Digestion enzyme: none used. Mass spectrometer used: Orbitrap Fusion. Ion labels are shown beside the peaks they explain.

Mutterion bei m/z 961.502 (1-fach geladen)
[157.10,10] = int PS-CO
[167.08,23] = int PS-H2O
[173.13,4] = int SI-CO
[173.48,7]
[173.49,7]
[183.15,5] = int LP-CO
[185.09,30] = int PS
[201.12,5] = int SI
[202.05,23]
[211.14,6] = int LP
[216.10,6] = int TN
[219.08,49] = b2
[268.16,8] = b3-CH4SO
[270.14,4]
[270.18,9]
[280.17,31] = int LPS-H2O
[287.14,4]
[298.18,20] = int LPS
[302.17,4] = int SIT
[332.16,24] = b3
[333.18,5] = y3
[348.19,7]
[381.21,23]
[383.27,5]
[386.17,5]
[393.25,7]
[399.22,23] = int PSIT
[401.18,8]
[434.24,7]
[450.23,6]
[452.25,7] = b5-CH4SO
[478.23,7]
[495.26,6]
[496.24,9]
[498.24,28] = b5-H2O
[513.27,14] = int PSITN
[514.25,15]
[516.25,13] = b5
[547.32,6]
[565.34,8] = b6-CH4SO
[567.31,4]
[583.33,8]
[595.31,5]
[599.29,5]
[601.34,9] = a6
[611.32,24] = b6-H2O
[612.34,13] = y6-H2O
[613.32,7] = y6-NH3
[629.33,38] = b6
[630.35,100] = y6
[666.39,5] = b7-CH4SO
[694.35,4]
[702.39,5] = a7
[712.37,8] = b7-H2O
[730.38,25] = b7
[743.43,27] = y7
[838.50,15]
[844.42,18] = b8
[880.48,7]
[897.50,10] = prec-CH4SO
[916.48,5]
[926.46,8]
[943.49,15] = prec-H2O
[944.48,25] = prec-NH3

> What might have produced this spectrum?
AM[+15.9949]LPSITNV [99%]

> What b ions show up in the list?
b2, b3, b5, b6, b7 and b8.